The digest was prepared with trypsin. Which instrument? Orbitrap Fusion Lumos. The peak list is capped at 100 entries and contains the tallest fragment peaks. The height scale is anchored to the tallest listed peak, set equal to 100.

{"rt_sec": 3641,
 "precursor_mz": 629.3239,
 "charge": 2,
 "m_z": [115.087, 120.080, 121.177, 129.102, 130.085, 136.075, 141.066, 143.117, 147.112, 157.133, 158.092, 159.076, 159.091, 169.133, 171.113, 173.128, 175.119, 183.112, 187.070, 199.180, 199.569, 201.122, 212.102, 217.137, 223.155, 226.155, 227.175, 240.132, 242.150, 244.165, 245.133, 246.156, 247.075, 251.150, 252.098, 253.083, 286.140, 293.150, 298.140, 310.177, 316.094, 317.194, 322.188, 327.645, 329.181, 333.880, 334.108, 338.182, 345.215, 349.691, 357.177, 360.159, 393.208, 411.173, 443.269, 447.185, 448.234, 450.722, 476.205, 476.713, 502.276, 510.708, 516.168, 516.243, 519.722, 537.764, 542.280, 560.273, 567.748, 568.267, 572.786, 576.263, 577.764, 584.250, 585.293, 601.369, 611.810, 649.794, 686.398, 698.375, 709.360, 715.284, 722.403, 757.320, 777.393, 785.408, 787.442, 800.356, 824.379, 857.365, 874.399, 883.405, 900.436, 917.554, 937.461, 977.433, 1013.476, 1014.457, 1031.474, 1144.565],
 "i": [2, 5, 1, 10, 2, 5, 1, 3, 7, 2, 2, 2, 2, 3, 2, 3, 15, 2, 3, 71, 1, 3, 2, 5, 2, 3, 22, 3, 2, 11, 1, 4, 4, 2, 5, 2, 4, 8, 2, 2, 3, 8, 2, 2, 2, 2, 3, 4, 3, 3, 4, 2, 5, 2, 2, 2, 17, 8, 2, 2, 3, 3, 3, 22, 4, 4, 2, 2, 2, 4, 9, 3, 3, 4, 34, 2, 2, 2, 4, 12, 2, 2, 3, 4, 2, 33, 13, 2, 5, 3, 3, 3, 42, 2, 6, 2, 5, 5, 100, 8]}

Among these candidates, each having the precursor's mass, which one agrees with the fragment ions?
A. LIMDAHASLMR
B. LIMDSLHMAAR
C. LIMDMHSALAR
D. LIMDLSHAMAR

Answer: B (LIMDSLHMAAR). For the b and y ions, the match counts are 11 for A, 18 for B, 12 for C and 15 for D.

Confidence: 0.99
Explained peaks: 175.119 y1, 246.156 y2, 317.194 y3, 448.234 y4, 585.293 y5, 293.150 y5++, 698.375 y6, 349.691 y6++, 785.408 y7, 393.208 y7++, 900.436 y8, 450.722 y8++, 1031.474 y9, 516.243 y9++, 1144.565 y10, 572.786 y10++, 227.175 b2, 560.273 b5, 158.092 y1-NH3, 568.267 y5-NH3, 883.405 y8-NH3, 1013.476 y9-H2O, 1014.457 y9-NH3, 199.180 a2, 173.128 int. SL-CO, 183.112 int. SL-H2O, 201.122 int. SL, 217.137 int. IM-CO, 223.155 int. LH-CO, 245.133 int. IM, 247.075 int. MD, 251.150 int. LH, 316.094 int. MDS-H2O, 334.108 int. MDS, 338.182 int. SLH, 360.159 int. IMD